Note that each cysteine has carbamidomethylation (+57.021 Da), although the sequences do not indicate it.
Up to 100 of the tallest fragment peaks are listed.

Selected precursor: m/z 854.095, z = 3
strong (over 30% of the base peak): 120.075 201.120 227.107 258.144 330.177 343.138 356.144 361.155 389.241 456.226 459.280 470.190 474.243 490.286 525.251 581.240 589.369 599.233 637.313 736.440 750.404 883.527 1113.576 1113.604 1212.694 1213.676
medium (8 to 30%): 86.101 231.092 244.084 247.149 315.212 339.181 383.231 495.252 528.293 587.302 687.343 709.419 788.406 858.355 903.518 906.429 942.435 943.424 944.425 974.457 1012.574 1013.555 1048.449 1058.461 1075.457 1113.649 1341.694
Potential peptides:
1. LCSIIYPEENEVTEFFVTLEK, 90%
Modified residues: only the fixed ones
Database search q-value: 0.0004
Observed mass: 2559.263 Da
Residues whose order the peaks leave open: L1-S3, I5-N10, E11-V12, T13-V17, L19-K21
Marked peaks: 1113.58: y(9) | 490.29: y(4) | 343.14: b(3)-H2O | 599.23: internal-PEENE | 361.16: b(3) | 456.23: b(4)-H2O | 389.24: y(3) | 474.24: b(4) | 356.14: internal-PEE | 470.19: internal-PEEN | 258.14: y(2)-H2O | 1341.69: y(11)

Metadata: Sample origin: Homo sapiens. Recorded for this sample: material: induced pluripotent stem cells; strain: 32R1-P32. Digest: trypsin. Recorded on TripleTOF 5600.